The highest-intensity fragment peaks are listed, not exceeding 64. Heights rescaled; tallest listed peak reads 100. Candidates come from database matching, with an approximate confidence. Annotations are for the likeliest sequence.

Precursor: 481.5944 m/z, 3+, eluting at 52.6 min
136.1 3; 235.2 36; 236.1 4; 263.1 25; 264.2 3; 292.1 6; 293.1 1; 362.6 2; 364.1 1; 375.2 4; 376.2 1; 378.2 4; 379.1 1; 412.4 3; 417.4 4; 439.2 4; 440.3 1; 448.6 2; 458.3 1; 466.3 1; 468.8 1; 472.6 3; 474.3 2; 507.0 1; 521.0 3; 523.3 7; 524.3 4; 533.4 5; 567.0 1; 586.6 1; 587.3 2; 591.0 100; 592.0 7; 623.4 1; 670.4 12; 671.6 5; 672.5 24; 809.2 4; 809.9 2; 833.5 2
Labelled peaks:
  136.1 immonium Y
  235.2 a2
  263.1 b2
  375.2 y3
  376.2 y3 isotope
  378.2 b3
  379.1 b3 isotope
  412.4 y7^2+
  533.4 y9^2+
  587.3 y5
  591.0 y10^2+
  672.5 y11^2+
Candidates, best first: {"VYDEIVHLVAER": 0.99}
Modified residues: none; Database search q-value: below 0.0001; Neutral mass: 1441.761 Da; Order not fixed by the main ion series: E4-I5, V6-H7, L8-V9, A10-R12

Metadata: Sample source (organism): Cutibacterium granulosum DSM 20700. The digest was prepared with trypsin. MS/MS on Orbitrap Fusion Lumos, fragmentation by CID. Fragments were measured at unit resolution, so match them within 0.5 m/z.